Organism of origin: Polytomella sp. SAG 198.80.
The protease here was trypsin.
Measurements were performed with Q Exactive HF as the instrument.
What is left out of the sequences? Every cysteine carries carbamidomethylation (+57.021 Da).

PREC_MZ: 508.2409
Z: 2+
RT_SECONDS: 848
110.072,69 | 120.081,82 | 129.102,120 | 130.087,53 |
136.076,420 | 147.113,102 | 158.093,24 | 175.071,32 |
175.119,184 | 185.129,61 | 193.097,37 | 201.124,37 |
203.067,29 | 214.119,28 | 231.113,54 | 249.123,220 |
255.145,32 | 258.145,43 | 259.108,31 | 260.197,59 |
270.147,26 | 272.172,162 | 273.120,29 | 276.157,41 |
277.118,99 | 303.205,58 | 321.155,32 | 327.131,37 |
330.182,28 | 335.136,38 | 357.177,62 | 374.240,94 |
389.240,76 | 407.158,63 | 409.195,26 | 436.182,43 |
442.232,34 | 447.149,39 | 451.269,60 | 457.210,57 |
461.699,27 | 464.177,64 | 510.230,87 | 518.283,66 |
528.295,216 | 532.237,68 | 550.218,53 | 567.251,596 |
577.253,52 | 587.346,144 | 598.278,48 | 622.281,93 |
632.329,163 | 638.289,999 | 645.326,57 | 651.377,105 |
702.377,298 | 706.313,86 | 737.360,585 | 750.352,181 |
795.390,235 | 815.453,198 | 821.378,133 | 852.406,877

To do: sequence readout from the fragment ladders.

The neutral mass calculated from the precursor m/z 508.2409 and charge 2+ is 1014.467 Da.

Start at 19.018 (water plus a proton) and follow the y series from the C-terminus:
y1 147.113: +128.095 = K
y2 276.157: +129.044 = E
y3 389.240: +113.083 = L/I
y4 518.283: +129.043 = E
y5 632.329: +114.046 = N
y6 795.390: +163.061 = Y
y7 852.406: +57.016 = G
What is left from the last y ion to MH+: 163.07 = Y

Matched to YGYNELEK, 1014.466 Da calc. The masses do not tell L from I, so that choice is not read from the ladders.

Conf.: confident
Fragment matches: 852.406 [y7], 136.076 [imm. Y], 795.390 [y6], 632.329 [y5], 129.102 [y1-H2O], 147.113 [y1], 389.240 [y3], 518.283 [y4], 464.177 [int(GYNE)], 407.158 [int(YNE)], 357.177 [int(NEL)], 130.087 [y1-NH3], 258.145 [y2-H2O], 276.157 [y2], 335.136 [int(GYN)], 193.097 [a2]